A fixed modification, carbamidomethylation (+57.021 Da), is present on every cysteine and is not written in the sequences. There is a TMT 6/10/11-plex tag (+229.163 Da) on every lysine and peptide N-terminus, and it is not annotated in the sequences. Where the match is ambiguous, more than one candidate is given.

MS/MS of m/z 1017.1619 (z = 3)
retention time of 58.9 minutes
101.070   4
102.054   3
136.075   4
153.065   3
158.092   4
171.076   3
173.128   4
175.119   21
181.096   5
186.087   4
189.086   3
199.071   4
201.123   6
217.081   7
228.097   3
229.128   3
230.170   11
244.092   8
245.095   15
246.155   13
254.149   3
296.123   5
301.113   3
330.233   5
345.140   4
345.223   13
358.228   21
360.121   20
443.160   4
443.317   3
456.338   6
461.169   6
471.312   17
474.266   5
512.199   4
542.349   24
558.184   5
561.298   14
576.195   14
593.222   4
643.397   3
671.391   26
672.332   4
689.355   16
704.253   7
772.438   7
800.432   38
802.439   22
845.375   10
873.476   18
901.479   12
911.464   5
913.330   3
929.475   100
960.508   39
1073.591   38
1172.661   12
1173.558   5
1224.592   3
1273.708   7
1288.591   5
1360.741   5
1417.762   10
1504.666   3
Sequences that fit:
- QLAEEEPM(ox)DTDQGSTVLSAIQSEVAR | 99%
Theoretical neutral mass: 3048.4760 Da | Error: -4.0 ppm | Explained intensity: 92% | Bond coverage: 23 of 25 | From protein: Ubiquitin carboxyl-terminal hydrolase isozyme L5 (Uchl5, Q9WUP7) | Protein positions: 241-266 | Organism: Mus musculus | Precursor neutral mass: 3048.464 Da | Stretches of unproven order: P7-M8, T10-D11
What each peak is: 175.119 (y1), 246.155 (y2), 345.223 (y3), 474.266 (y4), 561.298 (y5), 689.355 (y6), 802.439 (y7), 873.476 (y8), 960.508 (y9), 1073.591 (y10), 1172.661 (y11), 1273.708 (y12), 1360.741 (y13), 1417.762 (y14), 358.228 (b1), 471.312 (b2), 542.349 (b3), 671.391 (b4), 800.432 (b5), 929.475 (b6), 1173.558 (b8), 1288.591 (b9), 1504.666 (b11), 158.092 (y1-NH3), 229.128 (y2-NH3), 672.332 (y6-NH3), 911.464 (b6-H2O), 1224.592 (b9-CH4SO), 330.233 (a1), 443.317 (a2), 643.397 (a4), 772.438 (a5), 901.479 (a6), 171.076 (ST-H2O internal), 173.128 (TV-CO internal), 186.087 (QG internal), 189.086 (ST internal), 199.071 (DT-H2O internal), 201.123 (TV internal), 217.081 (DT internal), 244.092 (DQ internal), 245.095 (PM(ox) internal), 301.113 (DQG internal), 345.140 (TDQ internal), 360.121 (PM(ox)D internal), 461.169 (PM(ox)DT internal), 576.195 (PM(ox)DTD internal), 704.253 (PM(ox)DTDQ internal), 101.070 (imm. Q), 102.054 (imm. E), 230.170 (intact tag)

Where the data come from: The specimen is from Mus musculus. Conditions of this sample: material: CD4+ T cell blasts; extract: streptavidin affinity purification; mixed: p110δ-AviTag vs control pull-down, unstimulated vs TCR-stimulated. Peptides were produced with trypsin as the protease. Peptides were fragmented with HCD and the spectra were recorded on Q Exactive Plus.